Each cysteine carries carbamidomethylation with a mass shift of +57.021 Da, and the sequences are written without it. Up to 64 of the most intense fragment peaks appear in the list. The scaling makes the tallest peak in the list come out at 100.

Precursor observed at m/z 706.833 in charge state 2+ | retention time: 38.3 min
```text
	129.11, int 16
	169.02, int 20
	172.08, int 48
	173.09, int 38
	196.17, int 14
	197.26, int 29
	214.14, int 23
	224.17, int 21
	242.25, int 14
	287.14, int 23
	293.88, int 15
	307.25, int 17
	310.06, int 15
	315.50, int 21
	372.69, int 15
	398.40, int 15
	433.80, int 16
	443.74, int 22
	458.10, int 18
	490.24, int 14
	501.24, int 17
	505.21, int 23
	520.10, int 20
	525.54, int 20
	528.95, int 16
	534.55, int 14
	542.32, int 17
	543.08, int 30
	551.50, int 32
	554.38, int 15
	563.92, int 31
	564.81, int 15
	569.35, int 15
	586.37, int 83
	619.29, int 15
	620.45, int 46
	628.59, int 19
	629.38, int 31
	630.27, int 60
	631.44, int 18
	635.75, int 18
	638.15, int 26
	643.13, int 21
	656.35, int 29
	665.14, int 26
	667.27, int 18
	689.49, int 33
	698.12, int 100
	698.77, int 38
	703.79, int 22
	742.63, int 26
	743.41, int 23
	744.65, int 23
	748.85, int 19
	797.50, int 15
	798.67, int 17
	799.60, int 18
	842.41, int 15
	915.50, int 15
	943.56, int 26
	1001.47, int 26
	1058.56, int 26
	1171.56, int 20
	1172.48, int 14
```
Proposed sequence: QLIGDDEHGWSR - 0.95
Modified residues: none; Monoisotopic mass: 1411.6480 Da; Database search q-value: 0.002; Protein: Phosphoenolpyruvate carboxykinase (ATP) (pckA, A9W382); Position in protein: 254-265; Species: Methylorubrum extorquens; Measured neutral mass: 1411.651 Da; Residues whose order the peaks leave open: D6-H8, G9-R12
Peaks accounted for: p-18^2 at 698.12, y10^2 at 586.37, p-17^2 at 698.77, y9 at 1058.56, y8 at 1001.47, a2 at 214.14, y4 at 505.21, y7^2 at 443.74, b2-18 at 224.17, y11^2 at 643.13, y10 at 1171.56, y8^2 at 501.24, y10 13C at 1172.48, b2 at 242.25

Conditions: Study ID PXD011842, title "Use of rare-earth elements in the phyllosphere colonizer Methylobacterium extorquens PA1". Sample: Methylorubrum extorquens PA1. The sample: strain: PA1; material: bacterial cells; setting: in planta (Arabidopsis thaliana phyllosphere). Proteins were cut into peptides with trypsin. MS2 spectra: HCD, acquired on Orbitrap Fusion. Fragment masses are of low resolution, good to about 0.5 m/z.